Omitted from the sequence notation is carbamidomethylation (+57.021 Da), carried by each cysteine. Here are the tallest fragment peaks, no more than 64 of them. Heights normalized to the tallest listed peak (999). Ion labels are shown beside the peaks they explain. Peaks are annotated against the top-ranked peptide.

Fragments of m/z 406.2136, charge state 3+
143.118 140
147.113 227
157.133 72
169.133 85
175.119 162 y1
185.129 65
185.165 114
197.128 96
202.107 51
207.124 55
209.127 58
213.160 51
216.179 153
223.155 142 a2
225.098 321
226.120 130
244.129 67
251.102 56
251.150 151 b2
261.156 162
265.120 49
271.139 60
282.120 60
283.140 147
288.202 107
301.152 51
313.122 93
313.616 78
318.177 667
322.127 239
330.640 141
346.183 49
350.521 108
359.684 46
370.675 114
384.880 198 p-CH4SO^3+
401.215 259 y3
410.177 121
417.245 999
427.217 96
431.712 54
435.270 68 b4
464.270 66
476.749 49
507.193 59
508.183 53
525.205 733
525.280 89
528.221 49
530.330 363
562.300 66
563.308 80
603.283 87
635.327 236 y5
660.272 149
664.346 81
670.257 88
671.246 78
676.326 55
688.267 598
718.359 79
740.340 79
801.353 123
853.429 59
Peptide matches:
1. HLALM(ox)PHPER 80%
2. NDIVNMLVGNK 10%
3. none of these 10%
Another sequence also explains some of the peaks.
Precursor neutral mass: 1215.619 Da

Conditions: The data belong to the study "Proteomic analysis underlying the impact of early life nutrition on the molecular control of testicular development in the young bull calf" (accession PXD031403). Sample source (organism): Bos taurus. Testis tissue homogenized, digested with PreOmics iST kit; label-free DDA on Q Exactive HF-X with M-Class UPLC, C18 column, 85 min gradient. The digest was prepared with trypsin. Acquired with HCD fragmentation.